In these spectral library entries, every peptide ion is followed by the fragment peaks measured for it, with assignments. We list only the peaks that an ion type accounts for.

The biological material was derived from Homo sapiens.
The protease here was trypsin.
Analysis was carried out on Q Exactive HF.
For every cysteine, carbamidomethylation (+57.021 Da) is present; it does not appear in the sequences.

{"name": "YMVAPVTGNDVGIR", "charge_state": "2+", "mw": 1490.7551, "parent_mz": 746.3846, "peaks": [[136.076, 2489, "immonium Y"], [169.133, 1149, "internal-PV-CO"], [175.119, 1788, "y1"], [197.129, 903, "internal-PV"], [267.116, 5336, "a2"], [295.111, 8066, "b2"], [394.178, 3008, "b3"], [444.292, 1665, "y4"], [514.279, 1769, "y10²⁺"], [730.387, 833, "y7"], [831.425, 3576, "y8"], [930.499, 1340, "y9"], [1027.550, 9999, "y10"], [1098.585, 3056, "y11"], [1197.655, 1538, "y12"]]}
Confidence in the match: 99%

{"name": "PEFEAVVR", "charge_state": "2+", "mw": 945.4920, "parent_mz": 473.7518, "peaks": [[120.081, 4447, "immonium F"], [175.118, 2925, "y1"], [199.108, 7386, "a2"], [227.102, 4690, "b2"], [257.163, 693, "y2-NH3"], [274.188, 587, "y2"], [373.255, 878, "y3"], [444.292, 2963, "y4"], [573.337, 2477, "y5"], [720.403, 9999, "y6"], [849.442, 5956, "y7"]]}
Confidence in the match: 99%